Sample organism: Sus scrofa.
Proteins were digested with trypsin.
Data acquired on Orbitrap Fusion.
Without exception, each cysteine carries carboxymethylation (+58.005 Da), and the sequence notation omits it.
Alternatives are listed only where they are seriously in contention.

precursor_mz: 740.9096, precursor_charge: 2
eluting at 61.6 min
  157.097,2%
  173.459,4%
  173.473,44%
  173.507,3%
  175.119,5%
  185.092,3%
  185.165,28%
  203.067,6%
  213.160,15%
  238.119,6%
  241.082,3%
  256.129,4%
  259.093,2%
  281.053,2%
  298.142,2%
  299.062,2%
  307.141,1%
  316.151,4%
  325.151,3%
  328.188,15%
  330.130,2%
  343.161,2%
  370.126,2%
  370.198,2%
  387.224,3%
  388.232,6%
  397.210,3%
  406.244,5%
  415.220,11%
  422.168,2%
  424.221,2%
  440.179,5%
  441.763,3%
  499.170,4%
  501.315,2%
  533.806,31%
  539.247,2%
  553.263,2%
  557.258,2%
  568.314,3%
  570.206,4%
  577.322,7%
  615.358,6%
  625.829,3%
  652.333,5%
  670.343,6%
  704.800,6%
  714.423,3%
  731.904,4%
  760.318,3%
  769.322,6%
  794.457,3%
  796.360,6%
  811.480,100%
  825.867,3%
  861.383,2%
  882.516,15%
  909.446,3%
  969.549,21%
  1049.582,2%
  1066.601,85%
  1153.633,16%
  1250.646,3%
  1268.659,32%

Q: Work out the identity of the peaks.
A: 175.119 y1 +R, 388.232 y3 +NV, 501.315 y4 +L, 615.358 y5 +N, 714.423 y6 +V, 811.480 y7 +P, 406.244 y7²⁺, 882.516 y8 +A, 441.763 y8²⁺, 969.549 y9 +S, 1066.601 y10 +P, 533.806 y10²⁺, 1153.633 y11 +S, 577.322 y11²⁺, 1268.659 y12 +D, 213.160 b2 +VL, 328.188 b3 +D, 415.220 b4 +S, 670.343 b7 +PSA, 794.457 y7-NH3, 1049.582 y10-NH3, 568.314 y11-H2O²⁺, 1250.646 y12-H2O, 625.829 y12-H2O²⁺, 397.210 b4-H2O, 652.333 b7-H2O, 185.165 a2, 387.224 a4, 731.904 parent-H2O²⁺, 157.097 internal SP-CO, 185.092 internal SP, 203.067 internal DS, 238.119 internal PSA-H2O, 256.129 internal PSA, 298.142 internal LDS-H2O, 316.151 internal LDS, 343.161 internal SPSA

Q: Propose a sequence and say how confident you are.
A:
* VLDSPSAPVNLNVR (99%)

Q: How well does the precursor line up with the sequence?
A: Using the theoretical m/z of 740.9095, one obtains an error of +0.1 ppm.